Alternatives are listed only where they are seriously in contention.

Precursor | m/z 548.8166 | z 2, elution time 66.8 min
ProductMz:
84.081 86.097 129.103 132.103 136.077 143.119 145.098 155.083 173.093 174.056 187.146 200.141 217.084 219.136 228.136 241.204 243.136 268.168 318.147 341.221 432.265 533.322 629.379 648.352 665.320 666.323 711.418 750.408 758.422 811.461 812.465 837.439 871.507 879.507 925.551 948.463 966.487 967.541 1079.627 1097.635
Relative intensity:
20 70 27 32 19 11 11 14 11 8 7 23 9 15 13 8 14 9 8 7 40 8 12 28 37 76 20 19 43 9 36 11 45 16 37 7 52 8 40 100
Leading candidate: ATLTSKLYSL
Confidence in the match: strong
Share of listed intensity explained: 21%
Bonds covered: 4 of 9
Species: Homo sapiens
Order not fixed by the main ion series: A1-T2, T4-Y8
Peak identities: 84.08 [K-17 immonium], 86.10 [L/I immonium], 132.10 [y1], 136.08 [Y immonium], 145.10 [a2], 155.08 [b2-18], 173.09 [b2], 219.14 [y2], 268.17 [b3-18], 811.46 [y7]

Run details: The sample was prepared from Homo sapiens. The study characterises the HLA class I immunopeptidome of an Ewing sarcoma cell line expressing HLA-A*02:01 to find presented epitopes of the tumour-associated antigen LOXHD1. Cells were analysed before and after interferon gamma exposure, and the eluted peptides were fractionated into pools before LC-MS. The sample: run type: fraction series; strain: SK-N-MC expressing HLA-A*02:01; material: cells; health: Ewing sarcoma; treatment: untreated; extract: HLA class I peptides (bb7.2 immunoprecipitation); fraction: 4. No enzymatic digestion preceded the measurement of these peptides. The mass spectrometer used for acquisition was Orbitrap Fusion.